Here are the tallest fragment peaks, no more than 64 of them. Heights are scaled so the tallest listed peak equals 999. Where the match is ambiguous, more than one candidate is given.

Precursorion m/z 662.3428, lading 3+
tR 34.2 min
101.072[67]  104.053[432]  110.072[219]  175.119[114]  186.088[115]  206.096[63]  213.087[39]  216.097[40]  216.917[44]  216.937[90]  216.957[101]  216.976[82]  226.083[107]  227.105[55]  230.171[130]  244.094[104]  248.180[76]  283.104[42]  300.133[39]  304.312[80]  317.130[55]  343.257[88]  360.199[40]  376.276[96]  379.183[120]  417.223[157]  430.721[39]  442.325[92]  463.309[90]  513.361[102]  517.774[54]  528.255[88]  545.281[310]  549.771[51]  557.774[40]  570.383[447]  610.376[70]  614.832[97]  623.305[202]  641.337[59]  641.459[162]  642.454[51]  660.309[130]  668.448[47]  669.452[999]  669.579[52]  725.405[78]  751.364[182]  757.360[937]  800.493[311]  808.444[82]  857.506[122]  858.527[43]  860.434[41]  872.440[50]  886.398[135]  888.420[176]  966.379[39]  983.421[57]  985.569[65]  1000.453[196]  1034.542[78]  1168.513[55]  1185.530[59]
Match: [+229.1629]-LVAGVMGQNEPDQGGQR
P(correct): 99%
PTMs: a TMT 6/10/11-plex tag on the N-terminus
Error: +3.4 ppm
Intensity explained: 70%
Bond coverage: 15 of 16
From protein: 3-hydroxyacyl-CoA dehydrogenase type-2 (Hsd17b10, O70351)
Neutral mass: 1984.007 Da
Assigned peaks: 175.12: y1+, 360.20: y3+, 417.22: y4+, 545.28: y5+, 660.31: y6+, 757.36: y7+, 379.18: y7++, 886.40: y8+, 1000.45: y9+, 1185.53: y11+, 343.26: b1+, 442.33: b2+, 513.36: b3+, 570.38: b4+, 669.45: b5+, 800.49: b6+, 857.51: b7+, 985.57: b8+, 528.26: y5-NH3+, 983.42: y9-NH3+, 1168.51: y11-NH3+, 641.46: a5+, 186.09: GQ internal, 213.09: PD internal, 216.10: NE-CO internal, 226.08: NE-H2O internal, 227.11: EP internal, 244.09: NE internal, 300.13: GQN internal, 317.13: MGQ internal, 101.07: immonium Q, 104.05: immonium M, 230.17: cleaved tag
Probable second peptide in the scan: [+229.1629]-FMDQHPEM[+15.9949]DFSK[+229.1629] (3+, m/z 662.66): 376.28: y1+, 463.31: y2+, 610.38: y3+, 623.31: b3+, 725.41: y4+, 751.36: b4+, 872.44: y5+

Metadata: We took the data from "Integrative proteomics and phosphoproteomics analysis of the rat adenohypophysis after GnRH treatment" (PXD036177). Sample organism: Rattus norvegicus. Conditions of this sample: material: adenohypophysis; multiplexed conditions: negative control and GnRH (gonadorelin) treated. The protease used was trypsin. Fragmentation was carried out by HCD, with Q Exactive HF as the instrument.